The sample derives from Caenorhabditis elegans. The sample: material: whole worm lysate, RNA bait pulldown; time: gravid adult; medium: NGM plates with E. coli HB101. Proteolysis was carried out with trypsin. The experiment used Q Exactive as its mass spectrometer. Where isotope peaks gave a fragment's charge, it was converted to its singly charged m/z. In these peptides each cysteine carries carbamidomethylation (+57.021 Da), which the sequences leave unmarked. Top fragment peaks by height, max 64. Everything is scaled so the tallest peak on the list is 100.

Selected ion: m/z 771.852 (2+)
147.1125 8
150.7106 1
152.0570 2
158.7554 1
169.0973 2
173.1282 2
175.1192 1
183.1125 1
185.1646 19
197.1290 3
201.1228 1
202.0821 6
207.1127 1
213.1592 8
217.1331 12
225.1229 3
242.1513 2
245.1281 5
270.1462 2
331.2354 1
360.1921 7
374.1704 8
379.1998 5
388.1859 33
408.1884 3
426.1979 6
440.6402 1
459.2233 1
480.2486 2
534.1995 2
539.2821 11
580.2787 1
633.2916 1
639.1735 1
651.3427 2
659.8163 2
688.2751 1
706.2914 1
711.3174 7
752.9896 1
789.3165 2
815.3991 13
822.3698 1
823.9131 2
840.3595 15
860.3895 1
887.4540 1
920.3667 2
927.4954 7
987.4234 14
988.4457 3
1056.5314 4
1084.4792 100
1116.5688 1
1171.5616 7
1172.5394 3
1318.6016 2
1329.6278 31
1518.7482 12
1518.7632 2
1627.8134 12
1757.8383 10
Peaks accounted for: y1+ +K (147.1125) | y3+ +TM (379.1998) | y4+ +T (480.2486) | y6+ +CA (711.3174) | y7+ +E (840.3595) | y8+ +F (987.4234) | y9+ +P (1084.4792) | b2+ +[Gln->pyro-Glu]-QL (225.1229) | b3+ +Y (388.1859) | b4+ +A (459.2233) | b2-H2O+ (207.1127) | a2+ (197.1290) | a3+ (360.1921) | internal AP (169.0973) | internal PF-CO (217.1331) | internal PF (245.1281) | internal PFE (374.1704) | internal PFEC (534.1995)
Assignment: [Gln->pyro-Glu]-QLYAPFECATTMK
Match confidence: high, 99%
PTMs: cyclisation to pyroglutamate on the N-terminus; Monoisotopic mass: 1541.6894 Da; Intensity explained: 54%; Organism: Caenorhabditis elegans; Precursor neutral mass: 1541.689 Da